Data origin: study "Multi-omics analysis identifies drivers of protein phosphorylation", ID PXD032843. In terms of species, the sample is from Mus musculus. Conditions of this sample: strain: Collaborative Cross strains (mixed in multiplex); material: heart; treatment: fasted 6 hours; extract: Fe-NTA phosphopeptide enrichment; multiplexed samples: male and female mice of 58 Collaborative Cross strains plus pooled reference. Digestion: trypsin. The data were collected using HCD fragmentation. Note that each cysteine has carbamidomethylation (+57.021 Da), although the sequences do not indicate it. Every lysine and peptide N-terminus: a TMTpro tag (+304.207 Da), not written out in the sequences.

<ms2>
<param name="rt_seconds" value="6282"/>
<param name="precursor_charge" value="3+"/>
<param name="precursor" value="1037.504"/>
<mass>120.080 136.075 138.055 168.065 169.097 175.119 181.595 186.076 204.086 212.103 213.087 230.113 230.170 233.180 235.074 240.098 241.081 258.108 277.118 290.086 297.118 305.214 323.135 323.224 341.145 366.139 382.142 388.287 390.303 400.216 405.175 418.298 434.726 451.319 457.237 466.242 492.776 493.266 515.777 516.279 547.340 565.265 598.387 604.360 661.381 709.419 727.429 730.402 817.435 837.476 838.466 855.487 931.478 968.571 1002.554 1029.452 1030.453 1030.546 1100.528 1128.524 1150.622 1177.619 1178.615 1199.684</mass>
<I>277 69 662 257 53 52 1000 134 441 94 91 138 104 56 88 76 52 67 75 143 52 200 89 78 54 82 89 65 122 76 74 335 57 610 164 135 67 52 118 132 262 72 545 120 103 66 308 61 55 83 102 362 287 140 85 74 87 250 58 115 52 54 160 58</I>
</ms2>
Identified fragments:
ion	m/z
immonium F	120.080
internal QT-H2O	212.103
internal QT	230.113
internal SM[+15.9949]	235.074
internal EQ-H2O	240.098
internal EQ	258.108
internal FE	277.118
tag ion	305.214
internal FSM[+15.9949]	382.142
a1	390.303
internal FEQ	405.175
b1	418.298
y1	451.319
b2	547.340
y2	598.387
b3	604.360
b4	661.381
y3-H2O	709.419
y3	727.429
b5-H3PO4	730.402
b6-H3PO4	817.435
y4-H2O	837.476
y4-NH3	838.466
y4	855.487
b7-H3PO4	931.478
y5	968.571
b7	1029.452
b7 isotope	1030.453
b8-H3PO4	1030.546
a8	1100.528
b8	1128.524
b9-H3PO4	1177.619
Candidate: IEGGS[+79.9663]SNVFSM[+15.9949]FEQTQIQEFK, 0.60; IEGGSS[+79.9663]NVFSM[+15.9949]FEQTQIQEFK, 0.40